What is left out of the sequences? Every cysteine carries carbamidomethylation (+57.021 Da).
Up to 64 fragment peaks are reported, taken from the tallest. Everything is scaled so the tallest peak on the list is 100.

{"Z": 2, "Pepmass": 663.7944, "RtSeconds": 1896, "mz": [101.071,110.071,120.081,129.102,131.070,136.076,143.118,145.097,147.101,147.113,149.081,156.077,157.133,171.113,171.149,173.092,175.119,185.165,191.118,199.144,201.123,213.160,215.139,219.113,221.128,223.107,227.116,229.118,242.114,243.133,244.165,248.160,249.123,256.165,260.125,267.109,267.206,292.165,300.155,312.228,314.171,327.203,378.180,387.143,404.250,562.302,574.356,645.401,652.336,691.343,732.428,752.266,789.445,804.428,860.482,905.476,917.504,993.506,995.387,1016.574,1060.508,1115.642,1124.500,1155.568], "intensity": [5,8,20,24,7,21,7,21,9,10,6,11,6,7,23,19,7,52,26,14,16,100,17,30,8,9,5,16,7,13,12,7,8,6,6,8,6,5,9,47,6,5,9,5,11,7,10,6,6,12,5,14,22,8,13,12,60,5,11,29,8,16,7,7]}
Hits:
#1 AFLGSVSDYCAH, probability 85%
Modified residues: only the fixed ones; Calculated mass: 1325.5710 Da; Mass error: +2.4 ppm; Explained intensity: 16%; Backbone bonds with an ion: 6 of 11; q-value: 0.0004; Neutral mass: 1325.574 Da; Termini: one end was not made by the enzyme; Stretches of unproven order: A1-F2, G4-V6, S7-Y9
Peaks accounted for:
m/z 156.077: y1
m/z 227.116: y2
m/z 387.143: y3
m/z 752.266: y6
m/z 995.387: y9
m/z 219.113: b2
m/z 191.118: a2
m/z 110.071: imm. H
m/z 120.081: imm. F
m/z 136.076: imm. Y

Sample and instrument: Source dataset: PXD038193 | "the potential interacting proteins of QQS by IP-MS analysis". Species sampled: Arabidopsis thaliana. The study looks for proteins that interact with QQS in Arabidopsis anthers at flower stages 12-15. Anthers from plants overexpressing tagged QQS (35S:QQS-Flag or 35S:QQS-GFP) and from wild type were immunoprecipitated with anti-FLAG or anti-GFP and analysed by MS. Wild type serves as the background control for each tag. Anthers at flower stages 12-15 were collected; proteins were immunoprecipitated via the FLAG or GFP tag and analysed by LC-MS/MS on an LTQ instrument. Sample details: material: anthers; time: flower stage 12-15; genotype: QQS overexpression (35S:QQS-GFP); extract: anti-GFP immunoprecipitation. The proteins had been digested by trypsin. The measurements used LTQ as the mass spectrometer and HCD for fragmentation.